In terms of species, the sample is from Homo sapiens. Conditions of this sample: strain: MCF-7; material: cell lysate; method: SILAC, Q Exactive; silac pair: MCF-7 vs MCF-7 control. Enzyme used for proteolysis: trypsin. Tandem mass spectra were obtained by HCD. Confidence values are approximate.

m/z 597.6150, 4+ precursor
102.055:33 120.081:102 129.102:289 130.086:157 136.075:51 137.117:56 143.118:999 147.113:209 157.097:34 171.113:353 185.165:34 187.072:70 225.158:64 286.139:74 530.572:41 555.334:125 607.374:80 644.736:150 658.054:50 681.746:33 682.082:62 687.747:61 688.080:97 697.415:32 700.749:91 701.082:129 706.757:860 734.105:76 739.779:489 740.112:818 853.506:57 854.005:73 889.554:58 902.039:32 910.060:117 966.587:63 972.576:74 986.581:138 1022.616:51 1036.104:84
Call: GLVGEIIKRFEQKGFRLVGLK
Probability correct: 0.99
Modifications: none | Calculated monoisotopic mass: 2386.4213 Da | Precursor error: +4.0 ppm | Share of listed intensity explained: 85% | Backbone bonds with an ion: 10 of 20 | Protein: Nucleoside diphosphate kinase A (NME1, P15531) | Taxon: Homo sapiens | Observed mass: 2386.431 Da | Stretches of unproven order: G1-L2, K8-K13, G14-L17, G19-L20
Annotated peaks: 147.113 = y1 | 889.554 = y8 | 853.506 = y14^2 | 910.060 = y15^2 | 966.587 = y16^2 | 644.736 = y16^3 | 687.747 = y17^3 | 706.757 = y18^3 | 739.779 = y19^3 | 171.113 = b2 | 986.581 = b17^2 | 658.054 = b17^3 | 1036.104 = b18^2 | 129.102 = y1-H2O | 130.086 = y1-NH3 | 1022.616 = y17-NH3^2 | 143.118 = a2 | 157.097 = int. VG | 187.072 = int. GE | 286.139 = int. VGE | 102.055 = imm. E | 120.081 = imm. F | 688.080 = y17^3 13C | 740.112 = y19^3 13C | 854.005 = y14^2 13C